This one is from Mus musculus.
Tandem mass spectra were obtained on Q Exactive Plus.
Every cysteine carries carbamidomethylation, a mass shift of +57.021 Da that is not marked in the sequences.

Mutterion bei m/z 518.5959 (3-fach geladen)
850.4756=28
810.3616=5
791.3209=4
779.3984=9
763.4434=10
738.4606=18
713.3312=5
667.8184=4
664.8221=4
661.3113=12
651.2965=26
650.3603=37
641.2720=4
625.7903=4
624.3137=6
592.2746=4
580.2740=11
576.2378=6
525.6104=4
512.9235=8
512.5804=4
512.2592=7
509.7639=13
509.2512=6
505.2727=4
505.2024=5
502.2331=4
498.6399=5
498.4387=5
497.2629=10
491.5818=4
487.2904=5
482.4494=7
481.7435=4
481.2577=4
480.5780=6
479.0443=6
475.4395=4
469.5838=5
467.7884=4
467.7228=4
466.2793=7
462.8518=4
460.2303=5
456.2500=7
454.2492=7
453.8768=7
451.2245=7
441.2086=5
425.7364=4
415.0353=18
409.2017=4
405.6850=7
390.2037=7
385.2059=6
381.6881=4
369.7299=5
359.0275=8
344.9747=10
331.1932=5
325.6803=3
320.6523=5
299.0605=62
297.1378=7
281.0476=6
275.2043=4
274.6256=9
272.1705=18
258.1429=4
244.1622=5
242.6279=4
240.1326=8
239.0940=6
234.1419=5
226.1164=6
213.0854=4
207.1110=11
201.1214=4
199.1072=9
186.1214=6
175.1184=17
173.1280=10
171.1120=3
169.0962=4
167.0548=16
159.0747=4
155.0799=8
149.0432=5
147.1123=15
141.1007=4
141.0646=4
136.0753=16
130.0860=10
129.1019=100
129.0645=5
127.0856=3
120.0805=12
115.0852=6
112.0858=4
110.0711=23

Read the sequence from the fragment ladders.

For the precursor at m/z 518.5959 in charge state 3+, the neutral mass is 1552.766 Da.

y ladder (C-terminus first), start = water + proton (19.018):
y1 147.1123: +128.0945 = K
y2 234.1419: +87.0296 = S
y3 331.1932: +97.0513 = P
y4 487.2904: +156.0972 = R
y5 650.3603: +163.0699 = Y
y6 763.4434: +113.0831 = L/I
y7 850.4756: +87.0322 = S
How far from the last y ion to MH+? 703.30 = a gap, left open

b ions, from the N-terminus, starting at a proton (1.007):
b(n) 505.2024: +504.1951 = a gap, left open
b(n) 576.2378: +71.0354 = A
b(n) 791.3209: +215.0831 = possibly N + T, or Q + S (order not shown)

Joining the ladders at b 576.2378 and y 850.4756: 128.07 = Q

So far the sequence reads [504.1951 Da]AQSLYRPSK, with masses in place of the unread parts. Any L could be I.

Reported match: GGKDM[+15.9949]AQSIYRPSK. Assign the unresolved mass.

GGKDM[+15.9949] weighs 504.200, for the gap of 504.1951.
Total: 1552.767 Da calculated, 1552.766 Da from the precursor.

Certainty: secure
Peak assignments: y1 (147.11), y2 (234.14), y3 (331.19), y4 (487.29), y5 (650.36), y5(2+) (325.68), y6 (763.44), y7 (850.48), y7(2+) (425.74), y12(3+) (480.58), b5 (505.20), b6 (576.24), b8 (791.32), y1-18 (129.10), y1-17 (130.09), y8-17(2+) (481.26), b3-17 (226.12), b5-64 (441.21), precursor-64(3+) (497.26), precursor-18(3+) (512.58), precursor-17(3+) (512.92), R-17 immonium (112.09), Y immonium (136.08)